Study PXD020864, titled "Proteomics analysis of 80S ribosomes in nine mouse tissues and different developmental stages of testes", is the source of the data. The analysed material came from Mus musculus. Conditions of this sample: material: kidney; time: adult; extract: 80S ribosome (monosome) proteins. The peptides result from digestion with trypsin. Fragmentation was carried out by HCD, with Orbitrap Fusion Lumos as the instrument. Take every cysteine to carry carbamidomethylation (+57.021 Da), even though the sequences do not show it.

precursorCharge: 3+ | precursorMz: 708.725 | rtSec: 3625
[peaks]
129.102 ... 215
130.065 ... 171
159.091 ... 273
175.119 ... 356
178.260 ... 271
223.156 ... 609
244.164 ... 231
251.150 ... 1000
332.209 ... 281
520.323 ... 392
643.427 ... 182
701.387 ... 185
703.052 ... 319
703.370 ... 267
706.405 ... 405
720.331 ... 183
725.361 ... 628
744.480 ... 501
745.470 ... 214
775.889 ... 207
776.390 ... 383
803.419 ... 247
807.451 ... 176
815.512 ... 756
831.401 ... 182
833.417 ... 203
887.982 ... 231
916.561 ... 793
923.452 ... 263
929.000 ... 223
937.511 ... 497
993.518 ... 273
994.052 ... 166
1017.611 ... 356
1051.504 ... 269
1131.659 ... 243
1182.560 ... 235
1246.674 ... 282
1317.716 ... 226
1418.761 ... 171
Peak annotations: 175.119 (y1+ +R), 643.427 (y5+), 744.480 (y6+ +T), 815.512 (y7+ +A), 916.561 (y8+ +T), 1017.611 (y9+ +T), 1131.659 (y10+ +N), 1246.674 (y11+ +D), 1317.716 (y12+ +A), 1418.761 (y13+ +T), 887.982 (y16++ +GLW), 937.511 (y17++ +V), 994.052 (y18++ +L), 251.150 (b2+ +HL), 520.323 (b5+ +VGL), 706.405 (b6+ +W), 807.451 (b7+ +T), 993.518 (b9+ +AD), 929.000 (y17-NH3++), 332.209 (b3-H2O+), 223.156 (a2+), 703.052 (parent-NH3+++), 159.091 (imm W)
Leading candidate: HLVGLWTADNTTATNLLKR (0.99)
Formula: C94H154N28O28; Explained intensity: 67%; Cleavages seen: 14 of 18; Observed mass: 2123.153 Da; Order taken from the database: G4-L5, N15-K18